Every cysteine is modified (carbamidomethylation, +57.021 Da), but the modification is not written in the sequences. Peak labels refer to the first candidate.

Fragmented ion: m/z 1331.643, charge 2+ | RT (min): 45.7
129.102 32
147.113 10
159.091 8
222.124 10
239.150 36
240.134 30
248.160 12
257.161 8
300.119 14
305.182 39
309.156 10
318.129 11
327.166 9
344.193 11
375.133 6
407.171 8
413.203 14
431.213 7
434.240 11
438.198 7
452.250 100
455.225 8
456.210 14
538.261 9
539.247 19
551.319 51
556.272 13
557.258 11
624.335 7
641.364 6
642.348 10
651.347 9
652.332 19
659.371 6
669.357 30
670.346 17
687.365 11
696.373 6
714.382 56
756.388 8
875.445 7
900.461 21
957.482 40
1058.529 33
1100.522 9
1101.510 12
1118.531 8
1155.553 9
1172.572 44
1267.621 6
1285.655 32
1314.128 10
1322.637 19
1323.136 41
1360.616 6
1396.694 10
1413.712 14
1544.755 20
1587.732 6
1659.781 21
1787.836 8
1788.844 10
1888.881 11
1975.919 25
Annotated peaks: y1 at 147.11; y2 at 248.16; y3 at 305.18; y4 at 452.25; y5 at 551.32; y6 at 714.38; y7 at 900.46; y8 at 957.48; y9 at 1058.53; y10 at 1172.57; y11 at 1285.66; y12 at 1413.71; y13 at 1544.76; y14 at 1659.78; y15 at 1787.84; y16 at 1888.88; y17 at 1975.92; y22++ at 1267.62; b2 at 257.16; b3 at 344.19; b6 at 687.37; b8 at 875.45; b10 at 1118.53; y1-H2O at 129.10; y4-H2O at 434.24; y6-H2O at 696.37; y10-NH3 at 1155.55; y12-NH3 at 1396.69; b2-H2O at 239.15; b2-NH3 at 240.13; b3-NH3 at 327.17; b4-H2O at 455.23; b4-NH3 at 456.21; b5-H2O at 556.27; b5-NH3 at 557.26; b6-H2O at 669.36; b6-NH3 at 670.35; b7-H2O at 756.39; b10-H2O at 1100.52; b10-NH3 at 1101.51; b14-NH3 at 1587.73; a6 at 659.37; parent-H2O++ at 1322.64; parent-NH3++ at 1323.14; SET-H2O internal at 300.12; SET internal at 318.13; QDM internal at 375.13; GWY internal at 407.17; SETI internal at 431.21; immonium W at 159.09; y15 iso1 at 1788.84
Peptide: QKSETISTQDMQLNTGWYVFGTK
Chance of being right: 0.99
Molecular formula: C117H180N30O39S
Calculated monoisotopic mass: 2661.2745 Da
Backbone bonds with an ion: 20 of 22
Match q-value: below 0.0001
Neutral mass: 2661.271 Da

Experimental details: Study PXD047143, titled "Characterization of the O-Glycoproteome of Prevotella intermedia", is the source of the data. Organism: Prevotella intermedia ATCC 25611 = DSM 20706. Recorded for this sample: strain: ATCC 25611. Protease used: trypsin. The mass spectrometer used for acquisition was Orbitrap Fusion Lumos.